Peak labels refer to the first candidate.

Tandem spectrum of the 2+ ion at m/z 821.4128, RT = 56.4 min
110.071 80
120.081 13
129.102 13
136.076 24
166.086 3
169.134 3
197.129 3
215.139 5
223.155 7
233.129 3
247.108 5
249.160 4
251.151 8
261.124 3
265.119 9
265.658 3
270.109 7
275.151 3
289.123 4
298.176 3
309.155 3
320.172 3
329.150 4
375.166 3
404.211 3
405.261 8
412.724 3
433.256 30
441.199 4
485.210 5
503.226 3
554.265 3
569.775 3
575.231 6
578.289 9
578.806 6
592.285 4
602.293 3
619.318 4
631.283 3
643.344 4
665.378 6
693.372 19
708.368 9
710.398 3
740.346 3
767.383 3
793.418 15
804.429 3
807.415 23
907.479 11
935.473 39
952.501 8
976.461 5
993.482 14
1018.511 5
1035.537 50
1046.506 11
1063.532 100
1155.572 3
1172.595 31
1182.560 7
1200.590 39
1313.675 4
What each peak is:
166.09 y1
329.15 y2
320.17 b2
433.26 b3
693.37 b5
807.42 b6
404.21 b6^2
935.47 b7
1063.53 b8
1200.59 b9
1313.68 b10
1046.51 b8-17
592.29 b9-17^2
405.26 a3
665.38 a5
907.48 a7
1035.54 a8
1172.60 a9
223.16 internal-HL-28
233.13 internal-PY-28
251.15 internal-HL
261.12 internal-PY
375.17 internal-PYN
503.23 internal-PYNQ
631.28 internal-PYNQQ
110.07 immonium H
120.08 immonium F
136.08 immonium Y
Likeliest peptide: RYLPYNQQHLYF - firm, 99%
PTMs: none
Mass error: +0.7 ppm
Matched intensity: 74%
Bond coverage: 9 of 11
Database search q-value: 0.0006
Protein: Fatty acid desaturase 3 (FADS3, Q9Y5Q0)
Location: 256-267

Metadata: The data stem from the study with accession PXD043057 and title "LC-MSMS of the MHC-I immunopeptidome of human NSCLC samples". Biological source: Homo sapiens. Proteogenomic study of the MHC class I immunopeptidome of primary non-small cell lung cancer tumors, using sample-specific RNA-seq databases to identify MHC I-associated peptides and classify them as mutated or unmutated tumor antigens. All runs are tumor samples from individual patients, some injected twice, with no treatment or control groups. Sample conditions: material: lung tumor tissue; clinical group: non-small cell lung carcinoma; extract: MHC class I immunoprecipitation (W6/32), eluted peptides. Enzyme field: none; sample not digested. Acquisition instrument: orbitrap.